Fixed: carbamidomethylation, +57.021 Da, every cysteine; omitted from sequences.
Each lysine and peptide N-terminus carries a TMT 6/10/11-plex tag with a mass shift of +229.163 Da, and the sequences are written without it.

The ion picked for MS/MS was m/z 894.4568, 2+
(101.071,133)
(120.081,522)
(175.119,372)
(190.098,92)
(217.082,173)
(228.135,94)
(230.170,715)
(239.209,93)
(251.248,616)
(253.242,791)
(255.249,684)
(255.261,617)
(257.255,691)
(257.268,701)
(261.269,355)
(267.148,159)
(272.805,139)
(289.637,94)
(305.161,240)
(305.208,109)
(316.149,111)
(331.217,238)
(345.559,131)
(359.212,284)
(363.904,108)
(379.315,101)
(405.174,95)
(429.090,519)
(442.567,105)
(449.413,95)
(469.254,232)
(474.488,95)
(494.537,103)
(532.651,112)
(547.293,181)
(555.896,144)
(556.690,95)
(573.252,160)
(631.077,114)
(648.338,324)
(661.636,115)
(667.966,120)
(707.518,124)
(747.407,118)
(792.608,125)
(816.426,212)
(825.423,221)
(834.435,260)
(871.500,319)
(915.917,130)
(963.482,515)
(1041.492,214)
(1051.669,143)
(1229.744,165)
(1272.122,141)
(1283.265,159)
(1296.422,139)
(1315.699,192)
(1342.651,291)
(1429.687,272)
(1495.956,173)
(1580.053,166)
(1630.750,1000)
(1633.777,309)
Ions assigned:
175.12 y1 +R
469.25 y3 +FF
825.42 y6 +VQE
1041.49 y8 +SE
1342.65 y11 +TTV
1429.69 y12 +S
359.21 b1 +E
547.29 b3 +ST
648.34 b4 +T
747.41 b5 +V
834.44 b6 +S
963.48 b7 +E
305.16 y2-NH3
816.43 b6-H2O
331.22 a1
316.15 internal VSE
405.17 internal QEF
101.07 imm Q
120.08 imm F
230.17 tag ion
Peptide: ESTTVSEVQEFFR
Est. probability: 99%
Modified residues: only the fixed ones | Chemical formula: C76[13C]4H123N18[15N]O27 | Precursor error: +2.8 ppm | Share of listed intensity explained: 34% | Bond coverage: 9 of 12 | From protein: Protein disulfide-isomerase A4 (A0A3Q2CL01) | Neutral mass: 1786.899 Da | Order not shown by the fragments: V8-E10

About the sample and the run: The sample was obtained from Cyprinodon variegatus. Experimental condition: run type: fraction series; material: liver; sex: male; TMT mix: 5 ethinyl estradiol 100 ng/L pools and 5 solvent control (DMSO) pools; time: 7 days exposure. Enzyme: trypsin. Instrument: LTQ Orbitrap Elite.